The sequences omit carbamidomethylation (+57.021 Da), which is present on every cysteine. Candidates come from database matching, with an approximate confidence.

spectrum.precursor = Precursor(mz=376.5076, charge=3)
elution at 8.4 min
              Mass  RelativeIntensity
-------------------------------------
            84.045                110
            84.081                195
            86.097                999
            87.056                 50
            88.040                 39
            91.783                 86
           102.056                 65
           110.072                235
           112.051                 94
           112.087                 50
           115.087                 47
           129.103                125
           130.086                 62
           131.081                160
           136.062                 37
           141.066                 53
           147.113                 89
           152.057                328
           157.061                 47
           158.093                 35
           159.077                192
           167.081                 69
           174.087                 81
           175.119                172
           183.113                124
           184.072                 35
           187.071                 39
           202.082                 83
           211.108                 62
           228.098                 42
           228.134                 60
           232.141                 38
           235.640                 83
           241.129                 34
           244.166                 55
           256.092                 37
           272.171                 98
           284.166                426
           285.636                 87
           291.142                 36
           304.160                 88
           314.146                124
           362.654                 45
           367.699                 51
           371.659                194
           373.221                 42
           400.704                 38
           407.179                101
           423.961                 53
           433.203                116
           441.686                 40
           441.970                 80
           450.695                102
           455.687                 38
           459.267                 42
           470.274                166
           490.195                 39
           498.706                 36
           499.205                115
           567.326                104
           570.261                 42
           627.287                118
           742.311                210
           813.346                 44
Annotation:
m/z 175.12: y1 +R
m/z 304.16: y2 +E
m/z 433.20: y3 +E
m/z 570.26: y4 +H
m/z 285.64: y4++
m/z 627.29: y5 +G
m/z 314.15: y5++
m/z 742.31: y6 +N(+0.98)
m/z 371.66: y6++
m/z 813.35: y7 +A
m/z 407.18: y7++
m/z 450.70: y8++ +S
m/z 228.13: b2 +LN
m/z 158.09: y1-NH3
m/z 362.65: y6-H2O++
m/z 441.69: y8-H2O++
m/z 498.71: y9-H2O++
m/z 499.21: y9-NH3++
m/z 211.11: b2-NH3
m/z 131.08: SA-CO internal
m/z 141.07: SA-H2O internal
m/z 159.08: SA internal
m/z 174.09: NS-CO internal
m/z 184.07: NS-H2O internal
m/z 187.07: AN(+0.98) internal
m/z 202.08: NS internal
m/z 84.05: imm E-H2O
m/z 86.10: imm L/I
m/z 87.06: imm N
m/z 102.06: imm E
m/z 110.07: imm H
m/z 112.09: imm R-NH3
Proposed peptide: LNSAN(+0.98)GHEER, probability 0.99
Mods: deamidation on N5; Theoretical neutral mass: 1126.5003 Da; Precursor error: +0.6 ppm; Matched intensity: 58%; Bonds covered: 8 of 9; Source protein: RNA-binding protein 39 (Rbm39, Q8VH51); Protein's organism: Mus musculus

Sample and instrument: Sample from Mus musculus. Sample details: material: retina; genotype: wild type; health: healthy; time: postnatal day 38; setting: dark rearing to postnatal day 28, then cyclic light rearing for 9 days; sex: male. Protease for the digest: trypsin. Instrument: Q Exactive; fragmentation: HCD.